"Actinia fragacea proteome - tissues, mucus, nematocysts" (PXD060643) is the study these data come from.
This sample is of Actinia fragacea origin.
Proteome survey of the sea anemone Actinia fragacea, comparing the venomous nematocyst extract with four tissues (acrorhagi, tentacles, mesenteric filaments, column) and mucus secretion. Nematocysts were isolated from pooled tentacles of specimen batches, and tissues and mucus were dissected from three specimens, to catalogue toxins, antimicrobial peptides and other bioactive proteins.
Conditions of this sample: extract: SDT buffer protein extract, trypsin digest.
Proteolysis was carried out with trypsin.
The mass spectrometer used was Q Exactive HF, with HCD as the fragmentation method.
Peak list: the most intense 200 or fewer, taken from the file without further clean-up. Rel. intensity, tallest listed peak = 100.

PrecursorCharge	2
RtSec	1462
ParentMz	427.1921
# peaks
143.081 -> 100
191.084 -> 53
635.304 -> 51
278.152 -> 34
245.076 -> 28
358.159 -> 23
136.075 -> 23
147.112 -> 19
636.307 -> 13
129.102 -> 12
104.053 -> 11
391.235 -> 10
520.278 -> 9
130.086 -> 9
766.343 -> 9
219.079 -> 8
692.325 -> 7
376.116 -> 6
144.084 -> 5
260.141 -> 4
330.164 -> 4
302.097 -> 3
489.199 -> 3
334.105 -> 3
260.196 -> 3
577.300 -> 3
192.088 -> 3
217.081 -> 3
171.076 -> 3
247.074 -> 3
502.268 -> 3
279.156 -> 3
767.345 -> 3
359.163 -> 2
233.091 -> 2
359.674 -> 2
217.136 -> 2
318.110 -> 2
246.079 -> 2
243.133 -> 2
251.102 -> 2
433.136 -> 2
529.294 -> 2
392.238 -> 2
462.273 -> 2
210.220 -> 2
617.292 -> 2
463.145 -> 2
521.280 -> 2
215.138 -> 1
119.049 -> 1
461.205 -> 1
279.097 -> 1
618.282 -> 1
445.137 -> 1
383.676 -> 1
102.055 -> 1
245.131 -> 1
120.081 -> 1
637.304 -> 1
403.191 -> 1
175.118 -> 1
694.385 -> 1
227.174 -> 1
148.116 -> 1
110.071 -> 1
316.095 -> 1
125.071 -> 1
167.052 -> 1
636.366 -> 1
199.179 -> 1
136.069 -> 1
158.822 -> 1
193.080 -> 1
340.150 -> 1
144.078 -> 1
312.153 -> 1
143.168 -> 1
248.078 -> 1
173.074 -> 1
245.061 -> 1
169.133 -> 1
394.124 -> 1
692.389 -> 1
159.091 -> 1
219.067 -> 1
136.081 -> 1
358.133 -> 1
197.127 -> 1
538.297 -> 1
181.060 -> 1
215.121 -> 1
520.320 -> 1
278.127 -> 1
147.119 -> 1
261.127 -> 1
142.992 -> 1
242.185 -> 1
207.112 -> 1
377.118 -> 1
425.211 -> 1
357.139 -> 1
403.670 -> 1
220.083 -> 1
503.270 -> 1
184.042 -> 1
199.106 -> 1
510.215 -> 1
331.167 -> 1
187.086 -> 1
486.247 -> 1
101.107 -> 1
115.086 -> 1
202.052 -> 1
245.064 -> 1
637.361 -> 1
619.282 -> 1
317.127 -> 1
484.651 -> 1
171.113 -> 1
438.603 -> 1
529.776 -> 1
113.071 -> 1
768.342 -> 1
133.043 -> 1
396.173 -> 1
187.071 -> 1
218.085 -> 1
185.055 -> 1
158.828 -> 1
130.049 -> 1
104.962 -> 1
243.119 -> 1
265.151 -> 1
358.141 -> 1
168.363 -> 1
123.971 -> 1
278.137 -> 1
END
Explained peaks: 147.112 [y(1)] | 278.152 [y(2)] | 391.235 [y(3)] | 520.278 [y(4)] | 635.304 [y(5)] | 766.343 [y(6)] | 383.676 [y(6)++] | 219.079 [b(2)] | 334.105 [b(3)] | 463.145 [b(4)] | 129.102 [y(1)-H2O] | 130.086 [y(1)-NH3] | 260.141 [y(2)-H2O] | 261.127 [y(2)-NH3] | 502.268 [y(4)-H2O] | 617.292 [y(5)-H2O] | 618.282 [y(5)-NH3] | 316.095 [b(3)-H2O] | 445.137 [b(4)-H2O] | 191.084 [a(2)] | 215.138 [EI-CO internal] | 217.081 [DE-CO internal] | 217.136 [IM-CO internal] | 243.133 [EI internal] | 245.076 [DE internal] | 245.131 [IM internal] | 247.074 [MD internal] | 340.150 [DEI-H2O internal] | 358.159 [DEI internal] | 376.116 [MDE internal] | 489.199 [MDEI internal] | 101.107 [K immonium] | 102.055 [E immonium] | 104.053 [M immonium] | 148.116 [y(1) iso1] | 192.088 [a(2) iso1] | 218.085 [DE-CO internal iso1] | 220.083 [b(2) iso1] | 246.079 [DE internal iso1] | 248.078 [MD internal iso1] | 279.156 [y(2) iso1] | 359.163 [DEI internal iso1] | 377.118 [MDE internal iso1] | 392.238 [y(3) iso1] | 503.270 [y(4)-H2O iso1] | 521.280 [y(4) iso1] | 619.282 [y(5)-NH3 iso1] | 636.307 [y(5) iso1] | 767.345 [y(6) iso1]
Rank 1: SMDEIMK (confident)
Modified residues: none
Monoisotopic mass: 852.3721 Da
Precursor error: -2.9 ppm
Share of listed intensity explained: 63%
Bond coverage: 6 of 6
Protein: Reticulocalbin-2-like (LOC116288785, A0A6P8HFX3)
Location: 345-351
Residues whose order the peaks leave open: none